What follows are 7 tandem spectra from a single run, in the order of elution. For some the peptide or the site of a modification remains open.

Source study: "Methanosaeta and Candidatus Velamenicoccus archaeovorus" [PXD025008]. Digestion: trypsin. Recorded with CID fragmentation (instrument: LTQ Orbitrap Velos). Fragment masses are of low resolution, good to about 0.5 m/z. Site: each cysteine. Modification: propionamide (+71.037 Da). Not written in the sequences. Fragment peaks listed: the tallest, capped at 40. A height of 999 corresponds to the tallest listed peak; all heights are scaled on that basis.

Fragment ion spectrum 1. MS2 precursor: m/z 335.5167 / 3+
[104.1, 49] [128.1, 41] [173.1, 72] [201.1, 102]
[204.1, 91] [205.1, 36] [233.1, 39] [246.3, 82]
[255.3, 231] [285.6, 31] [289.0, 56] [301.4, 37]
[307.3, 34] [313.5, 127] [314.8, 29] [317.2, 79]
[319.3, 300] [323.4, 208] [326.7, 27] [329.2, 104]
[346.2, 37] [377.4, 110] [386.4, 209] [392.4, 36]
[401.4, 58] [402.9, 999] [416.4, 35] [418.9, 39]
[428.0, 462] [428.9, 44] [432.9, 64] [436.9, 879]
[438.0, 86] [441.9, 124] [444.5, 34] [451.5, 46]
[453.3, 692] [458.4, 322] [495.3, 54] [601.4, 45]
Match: VTIDRTDGK (prob. 85%)
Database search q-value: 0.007
Explained peaks: 204.1 [y_2 +GK]; 319.3 [y_3 +D]; 289.0 [y_5²⁺ +RT]; 346.2 [y_6²⁺ +D]; 402.9 [y_7²⁺ +I]; 453.3 [y_8²⁺ +T]; 201.1 [b_2 +VT]; 173.1 [a_2]

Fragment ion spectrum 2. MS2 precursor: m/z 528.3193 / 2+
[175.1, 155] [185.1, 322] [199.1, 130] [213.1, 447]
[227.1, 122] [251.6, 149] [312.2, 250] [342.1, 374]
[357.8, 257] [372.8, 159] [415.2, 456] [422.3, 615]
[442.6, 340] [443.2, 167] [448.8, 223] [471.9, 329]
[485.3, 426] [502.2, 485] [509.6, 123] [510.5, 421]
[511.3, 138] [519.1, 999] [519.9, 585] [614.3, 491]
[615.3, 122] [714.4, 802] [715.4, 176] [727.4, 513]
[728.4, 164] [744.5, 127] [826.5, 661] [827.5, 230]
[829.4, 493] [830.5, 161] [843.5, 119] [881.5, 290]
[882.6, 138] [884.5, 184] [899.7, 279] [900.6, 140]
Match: no reliable match

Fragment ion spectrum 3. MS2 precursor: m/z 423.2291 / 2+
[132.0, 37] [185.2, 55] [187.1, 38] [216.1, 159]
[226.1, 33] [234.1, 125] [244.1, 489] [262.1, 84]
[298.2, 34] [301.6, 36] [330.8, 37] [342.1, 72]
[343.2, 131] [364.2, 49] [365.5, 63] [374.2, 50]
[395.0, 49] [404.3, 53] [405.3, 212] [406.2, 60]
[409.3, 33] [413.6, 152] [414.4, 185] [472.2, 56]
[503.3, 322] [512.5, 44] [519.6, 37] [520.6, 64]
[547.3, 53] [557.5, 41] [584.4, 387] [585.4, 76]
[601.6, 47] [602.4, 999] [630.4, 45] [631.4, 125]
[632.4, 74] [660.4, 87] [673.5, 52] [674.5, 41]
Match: GWVELNK (prob. 80%)
Explained peaks: 374.2 [y_3 +LNK]; 503.3 [y_4 +E]; 602.4 [y_5 +V]; 244.1 [b_2 +GW]; 343.2 [b_3 +V]; 472.2 [b_4 +E]; 226.1 [b_2-H2O]; 216.1 [a_2]; 414.4 [parent-H2O²⁺]

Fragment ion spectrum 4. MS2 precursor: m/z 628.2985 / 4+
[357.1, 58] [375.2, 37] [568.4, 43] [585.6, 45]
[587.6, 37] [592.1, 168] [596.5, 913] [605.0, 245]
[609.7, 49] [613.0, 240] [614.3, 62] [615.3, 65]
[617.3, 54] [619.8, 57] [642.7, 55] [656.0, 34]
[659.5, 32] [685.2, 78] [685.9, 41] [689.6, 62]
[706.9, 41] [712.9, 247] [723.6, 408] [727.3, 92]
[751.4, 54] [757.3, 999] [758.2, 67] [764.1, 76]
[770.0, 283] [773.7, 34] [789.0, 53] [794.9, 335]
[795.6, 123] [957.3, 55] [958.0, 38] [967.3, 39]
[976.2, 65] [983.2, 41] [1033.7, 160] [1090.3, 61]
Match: none found

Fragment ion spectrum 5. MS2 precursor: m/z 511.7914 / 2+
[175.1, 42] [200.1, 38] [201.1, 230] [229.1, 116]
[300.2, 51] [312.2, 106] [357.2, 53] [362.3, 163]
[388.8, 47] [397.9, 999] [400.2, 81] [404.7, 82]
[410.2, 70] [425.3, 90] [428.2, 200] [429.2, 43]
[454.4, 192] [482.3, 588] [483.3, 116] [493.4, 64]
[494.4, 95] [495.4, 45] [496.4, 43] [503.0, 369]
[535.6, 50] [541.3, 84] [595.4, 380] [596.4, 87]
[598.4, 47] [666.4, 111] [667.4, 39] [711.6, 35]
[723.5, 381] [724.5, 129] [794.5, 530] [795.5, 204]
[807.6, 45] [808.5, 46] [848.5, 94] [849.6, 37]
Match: unassigned

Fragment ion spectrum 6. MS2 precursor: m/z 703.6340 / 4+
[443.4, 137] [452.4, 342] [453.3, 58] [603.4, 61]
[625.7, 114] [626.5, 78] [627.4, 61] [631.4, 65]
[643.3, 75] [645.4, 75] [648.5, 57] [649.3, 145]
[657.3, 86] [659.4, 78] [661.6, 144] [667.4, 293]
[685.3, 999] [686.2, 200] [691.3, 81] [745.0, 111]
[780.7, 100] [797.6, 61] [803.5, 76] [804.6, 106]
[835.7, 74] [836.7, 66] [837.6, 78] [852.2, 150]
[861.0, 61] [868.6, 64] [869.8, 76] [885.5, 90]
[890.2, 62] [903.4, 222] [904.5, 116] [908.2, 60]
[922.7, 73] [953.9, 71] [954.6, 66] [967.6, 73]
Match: no confident match

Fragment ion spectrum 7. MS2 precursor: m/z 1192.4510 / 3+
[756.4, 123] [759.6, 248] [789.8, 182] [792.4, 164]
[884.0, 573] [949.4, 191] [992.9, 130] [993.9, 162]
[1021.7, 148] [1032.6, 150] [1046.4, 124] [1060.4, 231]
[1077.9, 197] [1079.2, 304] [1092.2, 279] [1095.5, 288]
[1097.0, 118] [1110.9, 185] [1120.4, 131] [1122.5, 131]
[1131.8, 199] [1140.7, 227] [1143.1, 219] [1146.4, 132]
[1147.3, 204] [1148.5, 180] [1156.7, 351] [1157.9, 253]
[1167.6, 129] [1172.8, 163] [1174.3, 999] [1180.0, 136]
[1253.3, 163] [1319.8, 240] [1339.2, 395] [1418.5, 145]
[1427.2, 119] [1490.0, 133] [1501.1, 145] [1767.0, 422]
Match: unidentified